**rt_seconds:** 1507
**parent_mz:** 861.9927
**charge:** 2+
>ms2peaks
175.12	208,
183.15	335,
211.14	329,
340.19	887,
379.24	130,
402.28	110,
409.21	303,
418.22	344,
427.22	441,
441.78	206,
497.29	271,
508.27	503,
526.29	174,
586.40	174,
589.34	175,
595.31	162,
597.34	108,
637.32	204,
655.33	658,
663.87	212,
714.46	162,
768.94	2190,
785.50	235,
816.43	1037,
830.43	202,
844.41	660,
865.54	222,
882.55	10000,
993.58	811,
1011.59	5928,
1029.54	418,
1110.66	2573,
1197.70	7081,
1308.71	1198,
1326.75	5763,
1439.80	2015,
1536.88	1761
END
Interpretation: SVPLESVEPAQAIVKR, probability 0.99
Mods: none | Cleavages seen: 11 of 15 | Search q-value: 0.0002 | Residues the ladder does not order: S1-V2, P3-L4, A12-I13, V14-K15
Matched peaks: 882.55 y8, 1197.70 y11, 1011.59 y9, 1326.75 y12, 1110.66 y10, 768.94 y14^2, 1536.88 y14, 340.19 int(PLE), 993.58 y9-H2O, 655.33 int(PLESVE), 508.27 b5-H2O, 427.22 int(PLES), 183.15 int(PL-CO), 211.14 int(PL), 497.29 y9-H2O^2, 785.50 y7, 663.87 y12^2, 175.12 y1, 441.78 y8^2, 526.29 b5, 586.40 y5, 595.31 b6-H2O, 714.46 y6, 379.24 b4-H2O, 402.28 y3

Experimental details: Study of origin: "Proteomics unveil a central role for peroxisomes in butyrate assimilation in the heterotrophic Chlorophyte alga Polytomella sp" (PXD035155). Taxon: Polytomella sp. SAG 198.80. Experimental condition: strain: SAG 198.80; material: cells; medium: HAP medium with acetate (1 gC/L); time: exponential growth phase. Protein cleavage by trypsin. The instrument in this experiment was Q Exactive HF.